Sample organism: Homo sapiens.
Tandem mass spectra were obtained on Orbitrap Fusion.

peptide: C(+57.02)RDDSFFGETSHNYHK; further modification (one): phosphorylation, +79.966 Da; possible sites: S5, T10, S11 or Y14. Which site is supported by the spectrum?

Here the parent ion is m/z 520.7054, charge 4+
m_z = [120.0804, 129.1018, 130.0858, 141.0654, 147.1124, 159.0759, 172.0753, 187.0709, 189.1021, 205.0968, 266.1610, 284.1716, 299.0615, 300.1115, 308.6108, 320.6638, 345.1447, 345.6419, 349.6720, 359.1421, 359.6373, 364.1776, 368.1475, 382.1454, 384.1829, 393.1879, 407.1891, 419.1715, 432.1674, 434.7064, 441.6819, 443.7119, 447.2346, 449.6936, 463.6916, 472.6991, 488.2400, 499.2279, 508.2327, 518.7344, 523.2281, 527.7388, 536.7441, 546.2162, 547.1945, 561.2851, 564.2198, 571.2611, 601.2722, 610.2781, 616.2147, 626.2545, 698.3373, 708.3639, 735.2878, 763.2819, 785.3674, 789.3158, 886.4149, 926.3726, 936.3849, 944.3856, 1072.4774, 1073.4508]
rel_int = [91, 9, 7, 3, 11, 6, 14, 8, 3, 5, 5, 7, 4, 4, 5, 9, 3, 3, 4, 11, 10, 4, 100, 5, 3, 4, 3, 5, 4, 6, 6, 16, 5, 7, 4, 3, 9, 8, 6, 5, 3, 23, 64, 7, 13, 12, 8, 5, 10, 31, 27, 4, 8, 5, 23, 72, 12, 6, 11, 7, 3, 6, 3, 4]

S5 accounts for y7^2 at 443.7119, y9^2 at 536.7441 and y10^2 at 610.2781, which T10 cannot do. Ion evidence (y7^2 at 443.7119, y9^2 at 536.7441 and y10^2 at 610.2781) fits S5, not S11. It is S5, and not Y14, that fits y7^2 at 443.7119, y9^2 at 536.7441 and y10^2 at 610.2781. Localized to S5: C(+57.02)RDDS(+79.97)FFGETSHNYHK.

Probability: 99%
Peak annotations: 120.0804 [Imm-F], 129.1018 [y1-18], 130.0858 [y1-17], 147.1124 [y1], 159.0759 [GE-28 internal], 187.0709 [GE internal], 205.0968 [FG internal], 266.1610 [y2-18], 284.1716 [y2], 300.1115 [b2-17], 308.6108 [b5-98^2], 349.6720 [y5^2], 382.1454 [b6-98^2], 384.1829 [y6-18^2], 393.1879 [y6^2], 407.1891 [y10^3], 432.1674 [b3], 434.7064 [y7-18^2], 443.7119 [y7^2], 447.2346 [y3], 499.2279 [y8-18^2], 508.2327 [y8^2], 527.7388 [y9-18^2], 536.7441 [y9^2], 547.1945 [b4], 601.2722 [y10-18^2], 610.2781 [y10^2], 616.2147 [b5-98], 698.3373 [y5], 763.2819 [b6-98], 785.3674 [y6], 886.4149 [y7], 1072.4774 [y9]